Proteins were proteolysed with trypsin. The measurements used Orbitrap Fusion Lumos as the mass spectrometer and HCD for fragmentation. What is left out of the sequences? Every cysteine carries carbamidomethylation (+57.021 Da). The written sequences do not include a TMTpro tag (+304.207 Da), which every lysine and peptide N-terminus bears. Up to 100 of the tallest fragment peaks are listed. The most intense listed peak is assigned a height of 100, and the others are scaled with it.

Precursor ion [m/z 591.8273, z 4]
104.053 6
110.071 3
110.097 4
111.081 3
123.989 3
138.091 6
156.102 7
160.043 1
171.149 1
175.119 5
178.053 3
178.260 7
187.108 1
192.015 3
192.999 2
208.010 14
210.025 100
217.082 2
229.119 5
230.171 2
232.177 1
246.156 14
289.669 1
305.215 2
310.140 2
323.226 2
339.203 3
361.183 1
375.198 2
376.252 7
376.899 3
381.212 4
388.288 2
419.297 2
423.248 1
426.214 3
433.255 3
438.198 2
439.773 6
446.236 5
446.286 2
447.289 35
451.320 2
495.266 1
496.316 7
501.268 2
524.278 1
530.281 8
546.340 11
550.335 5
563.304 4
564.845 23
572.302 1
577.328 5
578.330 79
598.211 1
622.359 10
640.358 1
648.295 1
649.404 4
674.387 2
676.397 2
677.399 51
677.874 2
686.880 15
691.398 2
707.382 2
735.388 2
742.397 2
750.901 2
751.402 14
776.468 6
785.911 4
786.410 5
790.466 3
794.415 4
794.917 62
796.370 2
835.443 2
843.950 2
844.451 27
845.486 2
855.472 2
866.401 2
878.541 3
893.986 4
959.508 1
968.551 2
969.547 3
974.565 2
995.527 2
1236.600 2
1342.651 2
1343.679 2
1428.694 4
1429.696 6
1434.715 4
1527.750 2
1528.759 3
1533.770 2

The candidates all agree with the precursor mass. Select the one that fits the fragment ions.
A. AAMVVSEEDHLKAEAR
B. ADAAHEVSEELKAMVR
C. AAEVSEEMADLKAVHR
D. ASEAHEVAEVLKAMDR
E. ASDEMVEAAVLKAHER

A, which is AAMVVSEEDHLKAEAR. The matched b and y ions number 25 for A, 2 for B, 4 for C, 2 for D and 3 for E.

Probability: 99%
Labelled peaks:
imm. M: 104.053
imm. H: 110.071
y1: 175.119
internal VS: 187.108
internal SE: 217.082
y2: 246.156
whole tag: 305.215
y3: 375.198
b1: 376.252
y7^3+: 376.899
a2: 419.297
y5^2+: 439.773
y4: 446.236
b2: 447.289
y6^2+: 496.316
y10^3+: 501.268
y11^3+: 530.281
a3: 550.335
y12^3+: 563.304
y7^2+: 564.845
b3: 578.330
y8^2+: 622.359
b12^3+: 640.358
a4: 649.404
b4: 677.399
y9-H2O^2+: 677.874
y9^2+: 686.880
y10-H2O^2+: 742.397
y10^2+: 751.402
b5: 776.468
y11-H2O^2+: 785.911
y11-NH3^2+: 786.410
y11^2+: 794.917
y12-H2O^2+: 835.443
y12^2+: 844.451
b6-H2O: 845.486
y5: 878.541
y13^2+: 893.986
y14^2+: 959.508